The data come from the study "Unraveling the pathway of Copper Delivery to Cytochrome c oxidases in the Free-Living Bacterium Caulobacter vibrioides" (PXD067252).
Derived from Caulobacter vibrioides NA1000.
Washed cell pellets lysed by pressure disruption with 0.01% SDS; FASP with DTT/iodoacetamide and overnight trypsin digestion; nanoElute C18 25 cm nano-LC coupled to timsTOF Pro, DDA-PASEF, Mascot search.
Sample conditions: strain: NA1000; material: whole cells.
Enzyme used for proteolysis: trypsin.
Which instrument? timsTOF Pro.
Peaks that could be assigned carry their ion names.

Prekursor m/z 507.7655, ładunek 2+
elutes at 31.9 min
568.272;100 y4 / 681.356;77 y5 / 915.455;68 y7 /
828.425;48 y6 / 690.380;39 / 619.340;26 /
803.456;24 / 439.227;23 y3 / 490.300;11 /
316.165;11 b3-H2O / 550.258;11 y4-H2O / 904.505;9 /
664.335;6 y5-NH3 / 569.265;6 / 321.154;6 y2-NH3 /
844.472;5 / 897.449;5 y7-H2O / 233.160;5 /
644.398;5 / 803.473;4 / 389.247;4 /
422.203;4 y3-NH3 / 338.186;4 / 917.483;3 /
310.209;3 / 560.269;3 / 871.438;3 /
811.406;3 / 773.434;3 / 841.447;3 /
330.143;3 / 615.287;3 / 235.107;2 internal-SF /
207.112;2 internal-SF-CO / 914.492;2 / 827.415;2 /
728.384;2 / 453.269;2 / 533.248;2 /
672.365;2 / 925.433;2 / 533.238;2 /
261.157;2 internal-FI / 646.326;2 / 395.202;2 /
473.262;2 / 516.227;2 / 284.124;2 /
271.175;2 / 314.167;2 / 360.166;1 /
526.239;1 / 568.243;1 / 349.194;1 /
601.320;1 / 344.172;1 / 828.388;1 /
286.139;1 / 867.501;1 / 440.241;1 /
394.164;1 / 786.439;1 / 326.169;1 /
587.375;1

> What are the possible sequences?
VSFIETYR
ID confidence: very strong
Other contenders: none
Another precursor seems to contribute: GIAEGVVEIK, charge 2, m/z 507.79; its peaks: y5 587.375, y6 644.398, y7 773.434, y8 844.472